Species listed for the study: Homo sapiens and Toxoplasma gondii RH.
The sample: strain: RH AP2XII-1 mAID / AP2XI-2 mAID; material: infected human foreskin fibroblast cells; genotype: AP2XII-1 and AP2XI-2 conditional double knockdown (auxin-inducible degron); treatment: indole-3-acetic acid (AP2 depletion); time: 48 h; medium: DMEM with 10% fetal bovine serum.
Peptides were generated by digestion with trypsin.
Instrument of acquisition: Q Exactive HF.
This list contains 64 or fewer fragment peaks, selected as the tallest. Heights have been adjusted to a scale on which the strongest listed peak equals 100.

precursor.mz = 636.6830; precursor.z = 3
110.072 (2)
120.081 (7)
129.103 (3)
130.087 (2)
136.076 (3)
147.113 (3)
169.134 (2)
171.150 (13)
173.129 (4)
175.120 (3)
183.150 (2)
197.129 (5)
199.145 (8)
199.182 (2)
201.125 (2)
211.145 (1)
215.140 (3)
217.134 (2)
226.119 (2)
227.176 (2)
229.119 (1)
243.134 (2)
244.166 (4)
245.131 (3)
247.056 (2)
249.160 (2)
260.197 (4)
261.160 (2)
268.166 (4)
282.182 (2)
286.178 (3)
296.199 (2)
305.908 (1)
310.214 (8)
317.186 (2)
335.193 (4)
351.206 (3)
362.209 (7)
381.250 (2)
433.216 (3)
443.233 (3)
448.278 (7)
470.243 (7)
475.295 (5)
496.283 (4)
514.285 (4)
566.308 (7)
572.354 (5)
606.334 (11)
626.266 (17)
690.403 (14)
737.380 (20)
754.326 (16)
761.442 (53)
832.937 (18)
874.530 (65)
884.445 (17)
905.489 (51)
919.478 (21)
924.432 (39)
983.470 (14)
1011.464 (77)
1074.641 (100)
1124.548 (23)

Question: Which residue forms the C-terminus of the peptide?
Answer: K (lysine).

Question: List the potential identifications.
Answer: VVYLPVLLSGIQC(+57.02)DGFK - 0.99

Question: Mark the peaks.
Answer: imm(F) at 120.081 | y1-H2O at 129.103 | y1-NH3 at 130.087 | imm(Y) at 136.076 | y1 at 147.113 | a2 at 171.150 | b2 at 199.145 | internal-LPV at 310.214 | y3 at 351.206 | b3 at 362.209 | b4 at 475.295 | b5 at 572.354 | y5 at 626.266 | y6 at 754.326 | y8 at 924.432 | y9 at 1011.464 | y10 at 1124.548
Apparently also in the isolation window: VVSIIAELLSTK (2+), giving b3 at 286.178 | y3 at 335.193 | y4 at 448.278 | y7 at 761.442 | y8 at 874.530